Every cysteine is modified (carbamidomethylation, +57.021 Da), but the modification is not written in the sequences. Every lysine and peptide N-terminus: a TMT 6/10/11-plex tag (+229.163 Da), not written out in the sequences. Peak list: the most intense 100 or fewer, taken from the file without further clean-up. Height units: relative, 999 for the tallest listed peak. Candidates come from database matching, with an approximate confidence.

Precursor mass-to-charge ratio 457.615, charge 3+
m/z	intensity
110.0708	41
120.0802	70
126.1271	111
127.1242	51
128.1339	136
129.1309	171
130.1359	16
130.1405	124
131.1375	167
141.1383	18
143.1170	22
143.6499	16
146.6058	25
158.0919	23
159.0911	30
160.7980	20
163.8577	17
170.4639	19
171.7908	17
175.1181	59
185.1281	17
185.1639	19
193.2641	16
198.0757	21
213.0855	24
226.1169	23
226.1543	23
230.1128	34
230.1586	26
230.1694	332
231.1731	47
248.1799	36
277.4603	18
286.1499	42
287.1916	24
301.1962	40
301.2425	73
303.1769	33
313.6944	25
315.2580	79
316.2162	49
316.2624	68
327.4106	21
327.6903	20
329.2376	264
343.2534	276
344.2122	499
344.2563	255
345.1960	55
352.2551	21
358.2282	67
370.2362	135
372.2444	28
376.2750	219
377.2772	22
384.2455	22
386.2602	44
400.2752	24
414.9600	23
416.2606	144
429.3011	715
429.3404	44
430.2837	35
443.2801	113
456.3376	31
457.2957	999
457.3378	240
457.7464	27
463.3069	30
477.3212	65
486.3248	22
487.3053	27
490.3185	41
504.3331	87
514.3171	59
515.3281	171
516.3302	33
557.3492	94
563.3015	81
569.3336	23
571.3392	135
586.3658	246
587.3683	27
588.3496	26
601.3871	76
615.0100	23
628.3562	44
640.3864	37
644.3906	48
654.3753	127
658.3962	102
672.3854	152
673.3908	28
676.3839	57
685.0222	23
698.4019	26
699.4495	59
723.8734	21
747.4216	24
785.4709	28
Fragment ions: y1 = 175.1181, y2 = 303.1769, y3 = 416.2606, y4 = 515.3281, y5 = 586.3658, y6 = 699.4495, b1 = 329.2376, b2 = 443.2801, b3 = 514.3171, b4 = 571.3392, b5 = 672.3854, b6 = 785.4709, y1-NH3 = 158.0919, y2-NH3 = 286.1499, y5-NH3 = 569.3336, b5-H2O = 654.3753, a1 = 301.2425, a3 = 486.3248, a5 = 644.3906, internal AGT = 230.1128, cleaved tag = 230.1694, reporter ion = 126.1271, reporter ion = 127.1242, reporter ion = 128.1339, reporter ion = 129.1309, reporter ion = 130.1359, reporter ion = 130.1405, reporter ion = 131.1375, cleaved tag isotope = 231.1731, y4 isotope = 516.3302, y5 isotope = 587.3683, b5 isotope = 673.3908
Potential peptides:
#1 VNAGTLAVLQR, 0.99
Chemical formula: C57[13C]4H108N17[15N]O17
Calculated mass: 1369.8244 Da
Bond coverage: 10 of 10
Source protein: VWFA domain-containing protein (VWA8, A0ABI7Y807)
Protein positions: 519-529
Protein's organism: Felis catus

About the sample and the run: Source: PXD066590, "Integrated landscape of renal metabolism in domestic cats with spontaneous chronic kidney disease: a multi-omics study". In terms of species, the sample is from Felis catus. Sample conditions: material: kidney cortex. The proteins underwent trypsin digestion. Instrument used: Orbitrap Fusion Lumos.